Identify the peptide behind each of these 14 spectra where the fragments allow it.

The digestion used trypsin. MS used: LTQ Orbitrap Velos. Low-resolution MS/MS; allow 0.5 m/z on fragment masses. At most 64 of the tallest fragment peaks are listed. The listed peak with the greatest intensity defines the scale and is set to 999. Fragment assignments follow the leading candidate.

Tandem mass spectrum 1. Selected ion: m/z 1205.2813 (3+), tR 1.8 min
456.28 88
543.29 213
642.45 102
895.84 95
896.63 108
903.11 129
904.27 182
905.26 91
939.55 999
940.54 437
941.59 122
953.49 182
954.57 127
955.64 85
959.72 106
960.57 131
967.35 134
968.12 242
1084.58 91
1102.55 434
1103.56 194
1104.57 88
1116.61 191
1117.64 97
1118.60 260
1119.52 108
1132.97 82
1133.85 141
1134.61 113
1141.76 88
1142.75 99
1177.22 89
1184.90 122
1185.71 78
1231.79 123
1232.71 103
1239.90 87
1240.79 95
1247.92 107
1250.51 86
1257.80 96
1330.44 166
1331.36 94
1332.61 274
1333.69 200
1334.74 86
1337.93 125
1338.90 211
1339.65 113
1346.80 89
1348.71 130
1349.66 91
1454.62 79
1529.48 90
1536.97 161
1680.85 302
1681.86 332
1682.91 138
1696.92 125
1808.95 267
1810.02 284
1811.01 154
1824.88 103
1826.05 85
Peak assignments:
456.28: y4
543.29: y5 +S
642.45: y6 +V
939.55: y9 +PAE
1102.55: y10 +Y
1231.79: y11 +E
1332.61: y12 +T
895.84: y16++
1141.76: y20++
1177.22: y21++ +A
1529.48: y27++
1337.93: b23++
903.11: b16-H2O++
1084.58: b19++ or y10-H2O
940.54: y9 M+1
1103.56: y10 M+1
1232.71: y11 M+1
1333.69: y12 M+1
First choice: IVTEIFEEVAEAHLIQPTFITEYPAEVSPLAR isolated at M+1 (0.80)

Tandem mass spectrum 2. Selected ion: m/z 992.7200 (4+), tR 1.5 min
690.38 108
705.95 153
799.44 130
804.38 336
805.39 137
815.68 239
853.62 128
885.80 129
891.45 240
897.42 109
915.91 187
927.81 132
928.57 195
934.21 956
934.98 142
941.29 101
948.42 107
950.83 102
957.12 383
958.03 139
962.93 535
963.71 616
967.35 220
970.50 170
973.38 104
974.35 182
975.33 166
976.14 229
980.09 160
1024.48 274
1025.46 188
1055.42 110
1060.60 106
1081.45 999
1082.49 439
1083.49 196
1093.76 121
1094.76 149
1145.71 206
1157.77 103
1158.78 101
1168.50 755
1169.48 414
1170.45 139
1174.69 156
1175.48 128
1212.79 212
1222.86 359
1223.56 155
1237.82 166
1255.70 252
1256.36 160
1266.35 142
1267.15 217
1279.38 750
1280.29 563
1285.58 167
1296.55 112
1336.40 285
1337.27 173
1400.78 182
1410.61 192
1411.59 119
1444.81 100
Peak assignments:
690.38: y6
804.38: y7 +N
967.35: y8 +Y
1024.48: y9 +G
1081.45: y10 +G
1168.50: y11 +S
1296.55: y12 +Q
1410.61: y13 +N
705.95: y13++
1222.86: b22++
1279.38: b23++ +I
1336.40: b24++ +N
962.93: b26+++ +QS
805.39: y7 M+1
1025.46: y9 M+1
1082.49: y10 M+1
1169.48: y11 M+1
1411.59: y13 M+1
First choice: IGSFEAALLAYVDRDHAPLM[Oxidation]QEINQSGGYNDEIEGK isolated at M+1 (0.60) or IGSFEAALLAYVDRDHAPLM[Oxidation]Q[Deamidated]EINQSGGYNDEIEGK (0.10) or IGSFEAALLAYVDRDHAPLM[Oxidation]QEIN[Deamidated]QSGGYNDEIEGK (0.05)

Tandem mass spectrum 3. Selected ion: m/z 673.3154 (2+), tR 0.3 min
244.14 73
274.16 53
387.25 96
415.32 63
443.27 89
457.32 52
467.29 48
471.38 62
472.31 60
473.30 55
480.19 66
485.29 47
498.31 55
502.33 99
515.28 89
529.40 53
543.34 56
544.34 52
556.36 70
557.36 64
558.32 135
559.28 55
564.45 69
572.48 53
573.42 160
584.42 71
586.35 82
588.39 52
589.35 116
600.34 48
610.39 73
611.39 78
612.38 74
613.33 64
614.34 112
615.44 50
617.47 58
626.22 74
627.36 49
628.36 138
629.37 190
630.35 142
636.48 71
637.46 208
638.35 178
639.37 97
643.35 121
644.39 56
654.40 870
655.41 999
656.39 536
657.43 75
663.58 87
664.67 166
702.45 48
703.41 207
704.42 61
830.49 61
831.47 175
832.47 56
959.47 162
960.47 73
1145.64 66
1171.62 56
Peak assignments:
274.16: y2 +VR
502.33: y4 +N[Deamidated]L
589.35: y5 +S
703.41: y6 +N
831.47: y7 +Q
959.47: y8 +Q
1145.64: y10 +GE
573.42: y10++
515.28: b5
643.35: b6 +Q
1171.62: b11
485.29: y4-NH3
498.31: b5-NH3
626.22: b6-NH3
387.25: b4 or y3
664.67: p-H2O++
644.39: b6 M+1
704.42: y6 M+1
832.47: y7 M+1
960.47: y8 M+1
First choice: AEGEQQNSN[Deamidated]LVR (0.95)
Intensity explained: 26%
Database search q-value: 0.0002

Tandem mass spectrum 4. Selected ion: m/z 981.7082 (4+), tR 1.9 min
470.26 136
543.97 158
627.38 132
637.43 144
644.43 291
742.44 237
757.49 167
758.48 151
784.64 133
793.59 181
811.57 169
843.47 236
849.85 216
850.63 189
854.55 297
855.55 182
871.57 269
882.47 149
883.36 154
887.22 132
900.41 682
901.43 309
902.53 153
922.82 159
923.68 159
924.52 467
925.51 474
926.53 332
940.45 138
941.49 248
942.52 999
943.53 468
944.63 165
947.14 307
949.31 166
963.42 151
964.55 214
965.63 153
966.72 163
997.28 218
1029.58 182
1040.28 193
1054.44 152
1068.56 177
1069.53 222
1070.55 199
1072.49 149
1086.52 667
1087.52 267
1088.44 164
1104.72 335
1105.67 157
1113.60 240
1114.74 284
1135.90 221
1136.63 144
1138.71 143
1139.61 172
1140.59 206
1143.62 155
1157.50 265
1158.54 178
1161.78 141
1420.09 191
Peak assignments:
470.26: y4
742.44: y6 +EE[Methyl]
843.47: y7 +T
900.41: y8 +G
1029.58: y9 +E
1086.52: y10 +G
543.97: y10++
1157.50: y11 +A
966.72: y17++
1040.28: y18++ +M[Oxidation]
1113.60: y19++ +F
644.43: b6
871.57: b8 +NL
942.52: b9 +A
1138.71: b11 +PV
997.28: b18++
1054.44: b19++ +N
1135.90: b20++ +Y
1420.09: b25++
882.47: y8-H2O
1069.53: y10-NH3
627.38: b6-NH3
854.55: b8-NH3
924.52: b9-H2O
855.55: b8-NH3 M+1
901.43: y8 M+1
943.53: b9 M+1
1087.52: y10 M+1
1158.54: y11 M+1
First choice: GTFPQLNLAPVNFDALFM[Oxidation]NYLQQQAGEGTEE[Methyl]HQDA (0.20) or GTFPQLNLAPVNFDALFM[Oxidation]NYLQQQAGEGTE[Methyl]EHQDA (0.20)

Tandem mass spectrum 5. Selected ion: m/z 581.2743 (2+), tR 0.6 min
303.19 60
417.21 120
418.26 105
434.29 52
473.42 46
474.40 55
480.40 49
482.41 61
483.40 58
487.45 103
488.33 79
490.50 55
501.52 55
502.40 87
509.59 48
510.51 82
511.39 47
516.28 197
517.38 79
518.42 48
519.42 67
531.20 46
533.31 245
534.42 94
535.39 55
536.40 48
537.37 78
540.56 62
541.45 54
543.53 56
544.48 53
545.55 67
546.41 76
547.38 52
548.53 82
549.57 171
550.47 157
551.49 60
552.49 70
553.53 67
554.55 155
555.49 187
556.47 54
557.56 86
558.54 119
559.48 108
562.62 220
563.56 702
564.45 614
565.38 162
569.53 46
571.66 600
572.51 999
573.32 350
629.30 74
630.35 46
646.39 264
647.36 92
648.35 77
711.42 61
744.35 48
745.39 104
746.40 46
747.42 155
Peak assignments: none
First choice: none found

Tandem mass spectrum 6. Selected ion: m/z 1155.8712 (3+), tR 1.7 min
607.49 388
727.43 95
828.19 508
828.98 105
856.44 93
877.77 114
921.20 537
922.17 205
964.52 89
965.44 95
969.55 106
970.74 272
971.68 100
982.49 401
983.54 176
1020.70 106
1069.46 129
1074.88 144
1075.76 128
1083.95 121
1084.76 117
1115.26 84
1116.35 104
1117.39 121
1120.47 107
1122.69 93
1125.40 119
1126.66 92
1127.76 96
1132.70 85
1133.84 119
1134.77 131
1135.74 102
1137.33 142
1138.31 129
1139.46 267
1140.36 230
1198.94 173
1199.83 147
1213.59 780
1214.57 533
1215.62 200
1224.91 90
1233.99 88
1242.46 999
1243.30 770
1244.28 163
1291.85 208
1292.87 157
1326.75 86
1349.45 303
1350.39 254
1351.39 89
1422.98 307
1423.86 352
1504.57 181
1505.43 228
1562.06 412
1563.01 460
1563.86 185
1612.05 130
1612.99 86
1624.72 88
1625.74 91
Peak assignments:
727.43: y6
969.55: y8 +LE
1116.35: y9 +F
1213.59: y10 +P
607.49: y10++
1326.75: y11 +I
828.19: y15++
877.77: y16++ +V
921.20: y17++ +S
970.74: y18++ +V
1083.95: y20++ +QV
1198.94: y22++ +TQ
1242.46: y23++ +S
1291.85: y24++ +V
1349.45: y25++ +D
1422.98: y26++ +M[Oxidation]
1504.57: y27++ +Y
1562.06: y28++ +D
982.49: b8
1069.46: b9 +S
1624.72: b14
1126.66: b21++
965.44: b8-NH3
856.44: y7 or b15++
1117.39: y30+++ or b21-H2O++
983.54: b8 M+1
1214.57: y10 M+1
1625.74: b14 M+1
First choice: DQVDYM[Oxidation]DVSTQQVVSVGASLIPFLEHDDANR isolated at M+1 (0.35) or DQVDYM[Oxidation]DVSTQ[Deamidated]QVVSVGASLIPFLEHDDANR (0.30) or DQVDYM[Oxidation]DVSTQQ[Deamidated]VVSVGASLIPFLEHDDANR (0.10)

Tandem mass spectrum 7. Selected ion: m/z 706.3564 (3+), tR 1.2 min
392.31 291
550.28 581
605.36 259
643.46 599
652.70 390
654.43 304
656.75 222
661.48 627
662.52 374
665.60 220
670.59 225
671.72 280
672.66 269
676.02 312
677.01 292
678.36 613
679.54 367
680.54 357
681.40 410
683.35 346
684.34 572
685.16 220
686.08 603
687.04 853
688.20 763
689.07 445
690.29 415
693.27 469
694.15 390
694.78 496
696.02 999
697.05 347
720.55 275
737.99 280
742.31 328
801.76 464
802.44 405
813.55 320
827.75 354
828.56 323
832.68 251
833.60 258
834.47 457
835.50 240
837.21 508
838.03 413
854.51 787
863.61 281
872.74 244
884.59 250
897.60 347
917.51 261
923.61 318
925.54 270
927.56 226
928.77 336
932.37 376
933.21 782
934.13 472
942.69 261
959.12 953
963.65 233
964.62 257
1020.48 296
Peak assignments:
392.31: y3 +MNK
550.28: y5 +SA
678.36: y6 +Q
834.47: y8 +GV
963.65: y9 +Q[Deamidated]
1020.48: y10 +G
652.70: y14++
737.99: y16++ +VA
923.61: y21++
959.12: y22++ +A
643.46: b8
742.31: b9 +V
813.55: b10 +A
927.56: b12 +GG
720.55: b18++
863.61: b21++ +QSA
835.50: y8 M+1
First choice: SLATAAGAVAGGVAGQ[Deamidated]GVQSAMNK (0.95)
Intensity explained: 26%
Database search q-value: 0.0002

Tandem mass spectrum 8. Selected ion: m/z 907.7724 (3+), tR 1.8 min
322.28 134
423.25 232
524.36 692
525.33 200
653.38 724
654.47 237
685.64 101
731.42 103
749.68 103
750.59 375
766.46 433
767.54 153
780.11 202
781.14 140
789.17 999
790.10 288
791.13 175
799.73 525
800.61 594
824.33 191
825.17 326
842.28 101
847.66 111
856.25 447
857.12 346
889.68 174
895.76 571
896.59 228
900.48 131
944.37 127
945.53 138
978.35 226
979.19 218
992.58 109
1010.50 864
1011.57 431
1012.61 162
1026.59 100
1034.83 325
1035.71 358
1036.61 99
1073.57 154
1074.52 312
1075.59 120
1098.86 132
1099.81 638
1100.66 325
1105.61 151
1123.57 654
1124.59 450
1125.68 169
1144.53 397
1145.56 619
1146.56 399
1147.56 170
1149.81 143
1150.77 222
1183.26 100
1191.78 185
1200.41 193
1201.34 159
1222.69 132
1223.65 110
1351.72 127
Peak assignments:
322.28: y2 +FR
423.25: y3 +T
524.36: y4 +T
653.38: y5 +E
766.46: y6 +L
1010.50: y8 +DE
1123.57: y9 +I
1222.69: y10 +V
1351.72: y11 +E
789.17: y13++ +PQ
824.33: y14++ +A
731.42: b6
945.53: b8 +N[Deamidated]V
1074.52: b9 +E
1145.56: b10 +A
750.59: b13++ +PQE
799.73: b14++ +V
856.25: b15++ +I
978.35: b17++ +DE
1034.83: b18++ +L
1099.81: b19++ +E
992.58: y8-H2O
1105.61: y9-H2O
780.11: y13-H2O++
847.66: b15-H2O++
1191.78: b21-H2O++
525.33: y4 M+1
654.47: y5 M+1
767.54: y6 M+1
1011.57: y8 M+1
1075.59: b9 M+1
1124.59: y9 M+1
1146.56: b10 M+1
1223.65: y10 M+1
First choice: AHYVLM[Oxidation]N[Deamidated]VEAPQEVIDELETTFR (0.50) or AHYVLM[Oxidation]NVEAPQ[Deamidated]EVIDELETTFR (0.25) or AHYVLM[Oxidation]NVEAPQEVIDELETTFR isolated at M+1 (0.10) or AH[Oxidation]YVLMN[Deamidated]VEAPQEVIDELETTFR (0.05)

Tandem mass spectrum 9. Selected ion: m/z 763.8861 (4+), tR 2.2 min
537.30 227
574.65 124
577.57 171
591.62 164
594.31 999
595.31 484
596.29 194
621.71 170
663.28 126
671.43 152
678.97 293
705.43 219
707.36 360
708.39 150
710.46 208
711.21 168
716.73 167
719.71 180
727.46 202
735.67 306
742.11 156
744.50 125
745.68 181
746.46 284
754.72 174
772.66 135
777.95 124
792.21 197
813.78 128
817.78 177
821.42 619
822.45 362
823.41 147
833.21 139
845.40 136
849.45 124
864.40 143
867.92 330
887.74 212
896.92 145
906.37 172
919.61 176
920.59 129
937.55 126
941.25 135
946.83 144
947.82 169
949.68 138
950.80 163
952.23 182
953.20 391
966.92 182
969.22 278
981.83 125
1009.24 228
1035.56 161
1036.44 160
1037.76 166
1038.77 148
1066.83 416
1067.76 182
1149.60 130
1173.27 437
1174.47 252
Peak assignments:
537.30: y4
594.31: y5 +G
707.36: y6 +L
821.42: y7 +N
1035.56: y9 +DV
710.46: y13++
792.21: y14++ +Y
949.68: y17++ +SDL
678.97: b12++
735.67: b13++ +L
867.92: b15++ +YT
1009.24: b18++ +GLI
1066.83: b19++ +D
1173.27: b21++ +VN
595.31: y5 M+1
708.39: y6 M+1
822.45: y7 M+1
First choice: ISLIHVDVNYSDLYTGLIDVNLGDM[Oxidation]QK isolated at M+1 (0.75) or ISLIHVDVN[Deamidated]YSDLYTGLIDVNLGDM[Oxidation]QK (0.10)

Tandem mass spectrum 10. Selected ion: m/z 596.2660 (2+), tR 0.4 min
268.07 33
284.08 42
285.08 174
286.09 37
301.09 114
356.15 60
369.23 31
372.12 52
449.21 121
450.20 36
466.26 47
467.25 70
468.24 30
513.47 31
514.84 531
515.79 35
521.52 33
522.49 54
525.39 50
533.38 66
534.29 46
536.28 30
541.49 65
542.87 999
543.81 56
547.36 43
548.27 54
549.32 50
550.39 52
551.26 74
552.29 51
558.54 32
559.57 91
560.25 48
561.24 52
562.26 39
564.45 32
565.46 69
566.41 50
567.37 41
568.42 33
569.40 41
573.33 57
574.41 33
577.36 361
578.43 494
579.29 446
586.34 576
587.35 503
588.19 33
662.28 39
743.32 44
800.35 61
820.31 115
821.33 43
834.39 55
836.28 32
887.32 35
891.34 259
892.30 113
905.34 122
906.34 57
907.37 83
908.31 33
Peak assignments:
449.21: y4
548.27: y5 +V
662.28: y6 +N
820.31: y8 +GT
891.34: y9 +A
301.09: b2 +FH[Oxidation]
372.12: b3 +A
743.32: b7
800.35: b8 +G
450.20: y4 M+1
821.33: y8 M+1
892.30: y9 M+1
First choice: FH[Oxidation]AGTNVGC[Carbamidomethyl]GR (0.35)

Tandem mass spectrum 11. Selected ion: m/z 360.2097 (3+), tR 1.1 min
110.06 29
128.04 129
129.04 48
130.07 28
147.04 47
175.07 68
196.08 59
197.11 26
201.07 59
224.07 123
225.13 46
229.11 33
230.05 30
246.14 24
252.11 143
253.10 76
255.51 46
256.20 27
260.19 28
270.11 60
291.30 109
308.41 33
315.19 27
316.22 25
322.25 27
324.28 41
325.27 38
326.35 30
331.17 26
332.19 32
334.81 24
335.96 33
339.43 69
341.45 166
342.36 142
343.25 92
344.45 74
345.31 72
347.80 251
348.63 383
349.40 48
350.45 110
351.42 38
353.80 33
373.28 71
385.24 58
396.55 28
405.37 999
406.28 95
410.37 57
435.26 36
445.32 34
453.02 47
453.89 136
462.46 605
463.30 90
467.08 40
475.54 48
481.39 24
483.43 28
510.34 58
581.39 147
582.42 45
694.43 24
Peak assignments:
147.04: y1 +K
260.19: y2 +L
373.28: y3 +L
510.34: y4 +H
581.39: y5 +A
291.30: y5++
694.43: y6 +I
347.80: y6++
405.37: y7++ +D
462.46: y8++ +N
270.11: b2 +[Acetyl]-LN
385.24: b3 +D
252.11: b2-H2O
128.04: a1
110.06: immonium H
582.42: y5 M+1
First choice: [Acetyl]-LNDIAHLLK (0.75)

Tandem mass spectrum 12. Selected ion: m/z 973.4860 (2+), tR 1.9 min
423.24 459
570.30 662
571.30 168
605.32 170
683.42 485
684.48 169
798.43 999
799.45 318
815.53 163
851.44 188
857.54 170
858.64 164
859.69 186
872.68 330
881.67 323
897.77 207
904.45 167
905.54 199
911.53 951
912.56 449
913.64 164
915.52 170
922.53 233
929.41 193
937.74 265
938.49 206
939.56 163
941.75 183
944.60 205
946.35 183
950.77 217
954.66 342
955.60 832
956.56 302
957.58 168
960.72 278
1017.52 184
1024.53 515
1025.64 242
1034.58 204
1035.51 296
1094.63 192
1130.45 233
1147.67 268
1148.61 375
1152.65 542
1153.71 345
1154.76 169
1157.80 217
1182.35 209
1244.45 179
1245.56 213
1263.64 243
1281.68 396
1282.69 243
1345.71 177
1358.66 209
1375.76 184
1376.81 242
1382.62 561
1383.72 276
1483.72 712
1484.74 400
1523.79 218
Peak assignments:
423.24: y3 +FEK
570.30: y4 +F
683.42: y5 +L
798.43: y6 +D
911.53: y7 +L
1024.53: y8 +I
1152.65: y9 +Q
1281.68: y10 +E
1382.62: y11 +T
1483.72: y12 +T
881.67: y14++ +N[Deamidated]Y
922.53: b8
1035.51: b9 +I
1148.61: b10 +L
1263.64: b11 +D
1376.81: b12 +L
1523.79: b13 +F
904.45: b8-H2O
1017.52: b9-H2O
1245.56: b11-H2O
1358.66: b12-H2O
571.30: y4 M+1
684.48: y5 M+1
799.45: y6 M+1
912.56: y7 M+1
1025.64: y8 M+1
1153.71: y9 M+1
1282.69: y10 M+1
1383.72: y11 M+1
1484.74: y12 M+1
First choice: ALN[Deamidated]YTTEQILDLFFEK (0.80) or ALNYTTEQ[Deamidated]ILDLFFEK (0.10)

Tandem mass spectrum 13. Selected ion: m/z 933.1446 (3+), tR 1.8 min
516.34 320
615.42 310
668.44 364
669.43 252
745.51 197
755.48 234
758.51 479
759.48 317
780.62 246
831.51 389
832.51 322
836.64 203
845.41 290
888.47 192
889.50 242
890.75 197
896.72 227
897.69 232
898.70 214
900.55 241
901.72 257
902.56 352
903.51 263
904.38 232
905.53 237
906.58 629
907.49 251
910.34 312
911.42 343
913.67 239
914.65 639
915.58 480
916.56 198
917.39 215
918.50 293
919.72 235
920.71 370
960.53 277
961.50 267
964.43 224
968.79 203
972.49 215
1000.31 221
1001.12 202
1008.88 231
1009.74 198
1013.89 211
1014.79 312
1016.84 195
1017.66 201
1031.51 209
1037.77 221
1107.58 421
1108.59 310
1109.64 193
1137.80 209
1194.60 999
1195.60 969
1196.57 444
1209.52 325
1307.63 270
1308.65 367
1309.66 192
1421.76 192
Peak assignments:
516.34: y4
615.42: y5 +V
831.51: y7 +SE
960.53: y8 +E
1107.58: y9 +F
1194.60: y10 +S
1307.63: y11 +I
745.51: b15++
845.41: b17++ +IS
918.50: b9-NH3
836.64: b17-H2O++
1108.59: y9 M+1
First choice: GATTTFAERGLGDVLISFESEVNNIR isolated at M+1 (0.90)
Intensity explained: 22%
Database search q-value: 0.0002

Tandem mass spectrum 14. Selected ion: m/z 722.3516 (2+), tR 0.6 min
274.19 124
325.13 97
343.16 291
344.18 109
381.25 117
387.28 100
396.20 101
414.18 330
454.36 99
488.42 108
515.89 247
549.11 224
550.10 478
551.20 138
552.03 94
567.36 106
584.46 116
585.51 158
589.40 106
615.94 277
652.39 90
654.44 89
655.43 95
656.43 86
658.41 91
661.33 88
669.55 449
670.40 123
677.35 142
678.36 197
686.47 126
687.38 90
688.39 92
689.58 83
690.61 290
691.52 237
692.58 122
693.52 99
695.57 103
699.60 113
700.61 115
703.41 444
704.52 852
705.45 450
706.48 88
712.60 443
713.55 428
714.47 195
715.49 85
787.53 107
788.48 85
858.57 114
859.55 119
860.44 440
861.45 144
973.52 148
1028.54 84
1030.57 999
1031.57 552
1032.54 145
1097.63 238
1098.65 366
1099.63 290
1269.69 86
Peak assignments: none
First choice: none found